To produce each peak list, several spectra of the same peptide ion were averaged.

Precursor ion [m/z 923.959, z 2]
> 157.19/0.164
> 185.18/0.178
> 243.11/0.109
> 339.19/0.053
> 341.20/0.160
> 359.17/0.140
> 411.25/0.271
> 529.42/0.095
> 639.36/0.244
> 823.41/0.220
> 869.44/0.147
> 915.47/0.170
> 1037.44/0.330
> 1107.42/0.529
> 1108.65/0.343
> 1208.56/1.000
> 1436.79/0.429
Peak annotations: y6 (823.41), y10 (1107.42), y11 (1208.56), y13 (1436.79), b6 (411.25), b8 (639.36), y1-H2O (157.19)
Peptide call: GPGAGAEVTAGGVFC(cam)DILR
Confidence in the match: 60%

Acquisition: Organism: Zea mays. Fragmented using HCD. Expect fragment mass errors of up to 0.5 m/z.